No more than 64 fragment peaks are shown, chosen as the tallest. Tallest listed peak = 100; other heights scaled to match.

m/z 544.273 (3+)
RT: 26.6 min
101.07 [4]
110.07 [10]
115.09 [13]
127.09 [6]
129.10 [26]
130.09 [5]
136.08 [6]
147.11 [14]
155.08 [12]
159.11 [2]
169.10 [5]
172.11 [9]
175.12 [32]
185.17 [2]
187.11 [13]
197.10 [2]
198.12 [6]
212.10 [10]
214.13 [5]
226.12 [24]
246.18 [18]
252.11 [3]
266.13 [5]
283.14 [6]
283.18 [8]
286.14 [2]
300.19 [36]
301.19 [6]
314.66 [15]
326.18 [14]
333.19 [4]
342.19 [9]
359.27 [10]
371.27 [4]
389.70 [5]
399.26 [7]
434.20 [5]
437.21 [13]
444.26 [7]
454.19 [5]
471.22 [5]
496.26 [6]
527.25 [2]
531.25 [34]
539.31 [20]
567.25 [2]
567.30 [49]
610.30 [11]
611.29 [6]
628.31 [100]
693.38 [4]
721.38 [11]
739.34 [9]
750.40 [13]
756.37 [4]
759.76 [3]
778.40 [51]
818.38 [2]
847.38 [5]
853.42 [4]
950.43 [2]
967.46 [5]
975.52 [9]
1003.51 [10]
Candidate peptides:
1. GRQPGAPGGPQPPGSDR (prob. 99%)
PTMs: none
Monoisotopic mass: 1629.7972 Da
Cleavages seen: 12 of 16
Organism: Homo sapiens
Precursor neutral mass: 1629.797 Da
Residues the ladder does not order: G1-R2, P4-G5, G14-D16
Annotation:
- 101.07: imm. Q
- 127.09: int(PG-CO)
- 155.08: int(PG)
- 169.10: int(AP)
- 175.12: y1
- 197.10: b2-NH3
- 198.12: int(QP-CO)
- 212.10: int(PGG)
- 214.13: b2
- 226.12: int(QP)
- 266.13: y5(2+)
- 283.14: int(QPG)
- 314.66: y6(2+)
- 342.19: b3
- 389.70: b9(2+)
- 434.20: y4
- 437.21: int(PGGPQ)
- 454.19: int(PPGSD)
- 496.26: b5
- 531.25: y5
- 539.31: a6
- 567.30: b6
- 610.30: y6-H2O
- 611.29: y6-NH3
- 628.31: y6
- 693.38: a8
- 721.38: b8
- 739.34: y7-NH3
- 750.40: a9
- 756.37: y7
- 778.40: b9
- 853.42: y8
- 950.43: y10-NH3
- 967.46: y10
- 975.52: a11
- 1003.51: b11

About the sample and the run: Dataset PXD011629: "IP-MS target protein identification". The sample: material: SDS-PAGE gel band of immunoprecipitate; treatment: immunoprecipitation with monoclonal antibody; extract: antibody pull-down, in-gel digest. The peptides come from proteins digested with trypsin. Fragmentation was carried out by HCD.